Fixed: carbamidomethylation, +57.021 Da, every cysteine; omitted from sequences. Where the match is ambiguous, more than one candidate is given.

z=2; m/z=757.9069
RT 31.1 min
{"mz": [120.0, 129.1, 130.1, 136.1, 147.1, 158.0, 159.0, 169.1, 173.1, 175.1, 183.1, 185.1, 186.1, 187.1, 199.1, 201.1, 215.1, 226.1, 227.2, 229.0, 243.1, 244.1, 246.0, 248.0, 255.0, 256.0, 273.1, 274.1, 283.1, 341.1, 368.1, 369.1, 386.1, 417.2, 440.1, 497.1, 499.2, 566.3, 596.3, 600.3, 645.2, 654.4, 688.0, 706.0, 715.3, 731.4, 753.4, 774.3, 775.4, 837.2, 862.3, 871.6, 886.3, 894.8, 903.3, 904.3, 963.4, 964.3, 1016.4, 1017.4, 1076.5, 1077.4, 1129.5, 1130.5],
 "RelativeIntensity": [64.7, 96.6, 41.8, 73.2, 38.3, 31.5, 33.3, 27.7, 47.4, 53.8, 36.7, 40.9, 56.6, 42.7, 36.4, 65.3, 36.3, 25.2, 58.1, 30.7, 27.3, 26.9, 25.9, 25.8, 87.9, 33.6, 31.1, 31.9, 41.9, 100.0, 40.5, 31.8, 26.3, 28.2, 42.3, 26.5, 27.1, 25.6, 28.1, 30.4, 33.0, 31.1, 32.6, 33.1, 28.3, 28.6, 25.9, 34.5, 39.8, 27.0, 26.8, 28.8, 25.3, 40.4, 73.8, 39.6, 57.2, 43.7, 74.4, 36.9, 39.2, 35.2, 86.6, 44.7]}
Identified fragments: [(255.0, "b3-H2O+"), (1129.5, "y9+"), (1016.4, "y8+"), (903.3, "y7+"), (186.1, "b2+"), (175.1, "y1+"), (1130.5, "y9+ isotope"), (368.1, "b4-H2O+"), (904.3, "y7+ isotope"), (1017.4, "y8+ isotope"), (774.3, "y6+"), (645.2, "y5+"), (158.0, "a2+"), (273.1, "b3+"), (417.2, "y3+"), (169.1, "b2-NH3+"), (499.2, "b5+"), (386.1, "b4+"), (886.3, "y7-NH3+")]
Sequence: NASILLEELDLER (confident, 99%)
Modified residues: none
Formula: C65H111N17O24
Precursor mass error: +0.3 ppm
Backbone bonds with an ion: 9 of 12
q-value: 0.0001

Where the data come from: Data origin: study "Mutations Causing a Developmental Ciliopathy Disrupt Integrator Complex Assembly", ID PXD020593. The study covers Drosophila melanogaster and Homo sapiens. Recorded for this sample: strain: S2. The digestion used trypsin. Which instrument? Orbitrap Fusion. Low-resolution MS/MS; allow 0.5 m/z on fragment masses.